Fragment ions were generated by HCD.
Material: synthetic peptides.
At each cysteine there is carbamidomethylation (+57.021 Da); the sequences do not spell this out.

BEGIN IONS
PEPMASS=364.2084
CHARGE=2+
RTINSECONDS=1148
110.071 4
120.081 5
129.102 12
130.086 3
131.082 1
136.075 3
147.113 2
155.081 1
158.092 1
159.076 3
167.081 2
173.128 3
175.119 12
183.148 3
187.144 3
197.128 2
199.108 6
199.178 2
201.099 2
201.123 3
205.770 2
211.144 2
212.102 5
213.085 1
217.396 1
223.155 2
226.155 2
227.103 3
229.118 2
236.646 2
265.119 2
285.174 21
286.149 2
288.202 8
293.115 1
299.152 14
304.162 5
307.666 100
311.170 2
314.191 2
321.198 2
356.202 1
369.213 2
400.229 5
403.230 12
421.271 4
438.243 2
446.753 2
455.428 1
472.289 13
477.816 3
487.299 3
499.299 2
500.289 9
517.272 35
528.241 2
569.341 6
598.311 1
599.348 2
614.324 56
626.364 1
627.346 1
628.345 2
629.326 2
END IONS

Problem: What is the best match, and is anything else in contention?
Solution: IPNVER
Chance of being right: 0.98

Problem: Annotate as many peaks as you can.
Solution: y1-NH3 at 158.092; y1 at 175.119; a2 at 183.148; VE-CO internal at 201.123; b2 at 211.144; PN internal at 212.102; VE internal at 229.118; y2-H2O at 286.149; y5-NH3²⁺ at 299.152; y2 at 304.162; y5²⁺ at 307.666; PNV internal at 311.170; y3 at 403.230; y4 at 517.272; y5 at 614.324

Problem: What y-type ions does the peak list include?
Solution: y1, y2, y3, y4 and y5.

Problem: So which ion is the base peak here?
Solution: The signal at m/z 307.666 corresponds to y5²⁺, namely the last 5 residues (PNVER), charge 2+.

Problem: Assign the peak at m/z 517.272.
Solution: That peak, m/z 517.272, is y4: the last 4 residues (NVER), charge 1+.

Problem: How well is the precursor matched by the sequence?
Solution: Computed m/z 364.2085, giving -0.3 ppm error.